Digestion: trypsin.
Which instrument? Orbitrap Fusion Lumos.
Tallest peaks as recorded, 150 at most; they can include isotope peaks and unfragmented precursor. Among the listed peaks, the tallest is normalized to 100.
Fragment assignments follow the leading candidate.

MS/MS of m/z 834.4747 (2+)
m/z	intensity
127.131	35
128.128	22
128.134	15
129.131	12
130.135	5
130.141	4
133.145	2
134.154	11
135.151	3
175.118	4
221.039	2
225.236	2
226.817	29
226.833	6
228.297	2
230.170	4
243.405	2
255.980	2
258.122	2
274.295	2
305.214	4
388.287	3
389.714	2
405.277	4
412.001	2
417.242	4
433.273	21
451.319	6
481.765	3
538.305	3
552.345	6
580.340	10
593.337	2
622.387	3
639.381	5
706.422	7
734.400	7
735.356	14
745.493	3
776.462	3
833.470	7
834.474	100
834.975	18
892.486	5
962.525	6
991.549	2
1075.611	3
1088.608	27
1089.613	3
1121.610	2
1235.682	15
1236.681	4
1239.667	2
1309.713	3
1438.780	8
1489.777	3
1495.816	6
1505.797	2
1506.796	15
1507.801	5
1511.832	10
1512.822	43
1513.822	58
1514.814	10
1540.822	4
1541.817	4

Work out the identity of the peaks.
127.131 reporter | 128.128 reporter | 128.134 reporter | 129.131 reporter | 130.135 reporter | 130.141 reporter | 133.145 reporter | 134.154 reporter | 135.151 reporter | 175.118 y_1 | 305.214 tag ion | 405.277 a_1 | 433.273 b_1 | 552.345 a_2 | 580.340 b_2 | 593.337 y_5 | 706.422 y_6 | 776.462 b_4 | 834.474 parent++ | 834.975 parent++ iso1 | 892.486 y_8 | 962.525 b_6 | 991.549 y_9 | 1075.611 b_7 | 1088.608 y_10 | 1089.613 y_10 iso1 | 1235.682 y_11 | 1236.681 y_11 iso1 | 1309.713 b_9

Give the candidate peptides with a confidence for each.
  [TMTpro]-QFPVGEIYALAR, high

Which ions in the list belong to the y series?
y1, y5, y6, y8, y9, y10 and y11.

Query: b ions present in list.
b1, b2, b4, b6, b7 and b9.

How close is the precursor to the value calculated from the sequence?
The mass error is -1.1 ppm, as the calculated m/z is 834.4756.